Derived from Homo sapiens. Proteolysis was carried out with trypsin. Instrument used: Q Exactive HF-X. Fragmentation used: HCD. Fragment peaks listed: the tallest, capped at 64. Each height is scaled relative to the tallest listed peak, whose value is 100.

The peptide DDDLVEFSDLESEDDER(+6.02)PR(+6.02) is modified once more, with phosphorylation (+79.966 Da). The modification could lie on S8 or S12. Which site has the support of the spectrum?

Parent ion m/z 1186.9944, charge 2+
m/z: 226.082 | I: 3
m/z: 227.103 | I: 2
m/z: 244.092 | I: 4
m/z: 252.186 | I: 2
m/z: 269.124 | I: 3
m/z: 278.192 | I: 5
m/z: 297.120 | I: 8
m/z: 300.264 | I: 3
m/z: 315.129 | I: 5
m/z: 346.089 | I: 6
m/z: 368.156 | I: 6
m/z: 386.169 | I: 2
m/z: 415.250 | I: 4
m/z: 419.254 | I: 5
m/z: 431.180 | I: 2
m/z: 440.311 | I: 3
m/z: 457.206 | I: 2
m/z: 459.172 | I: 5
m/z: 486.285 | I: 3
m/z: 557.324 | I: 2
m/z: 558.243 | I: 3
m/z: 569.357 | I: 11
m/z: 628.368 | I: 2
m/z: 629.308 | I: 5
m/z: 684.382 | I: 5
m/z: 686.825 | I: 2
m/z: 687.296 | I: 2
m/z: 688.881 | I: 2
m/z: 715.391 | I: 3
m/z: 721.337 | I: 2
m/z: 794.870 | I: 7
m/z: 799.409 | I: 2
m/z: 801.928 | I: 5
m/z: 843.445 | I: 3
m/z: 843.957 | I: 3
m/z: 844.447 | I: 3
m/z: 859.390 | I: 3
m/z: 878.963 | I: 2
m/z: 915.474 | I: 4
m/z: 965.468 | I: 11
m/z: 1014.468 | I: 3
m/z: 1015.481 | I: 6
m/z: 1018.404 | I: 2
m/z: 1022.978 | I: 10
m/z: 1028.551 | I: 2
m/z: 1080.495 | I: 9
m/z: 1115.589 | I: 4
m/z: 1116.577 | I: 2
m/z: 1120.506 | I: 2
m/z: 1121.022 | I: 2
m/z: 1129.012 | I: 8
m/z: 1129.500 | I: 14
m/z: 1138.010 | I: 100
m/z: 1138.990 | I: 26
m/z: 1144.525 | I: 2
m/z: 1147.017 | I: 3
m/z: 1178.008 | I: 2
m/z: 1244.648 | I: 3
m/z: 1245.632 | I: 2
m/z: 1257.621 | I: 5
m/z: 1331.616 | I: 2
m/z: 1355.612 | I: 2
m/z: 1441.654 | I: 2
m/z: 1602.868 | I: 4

The ion evidence from y10++ at 629.308, y8 at 1015.481 and y10 at 1257.621 matches a modified S8 and not a modification on S12. The modification is assigned to S8: DDDLVEFS(+79.97)DLESEDDER(+6.02)PR(+6.02).

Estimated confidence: confident, 99%
Peak annotations: y2 at 278.192 | b3 at 346.089 | a4 at 431.180 | y3 at 440.311 | b4 at 459.172 | b5 at 558.243 | y4 at 569.357 | y10++ at 629.308 | y5 at 684.382 | y11++ at 686.825 | b6 at 687.296 | y12-H3PO4++ at 721.337 | y13-H3PO4++ at 794.870 | y6 at 799.409 | y14-H3PO4++ at 859.390 | y16-H3PO4++ at 965.468 | y16++ at 1014.468 | y8 at 1015.481 | b9-H3PO4 at 1018.404 | y17-H3PO4++ at 1022.978 | y18-H3PO4++ at 1080.495 | y18++ at 1129.500 | parent-H3PO4++ at 1138.010 | y9 at 1144.525 | parent-H2O++ at 1178.008 | y10 at 1257.621 | y11-NH3 at 1355.612 | y12-H3PO4 at 1441.654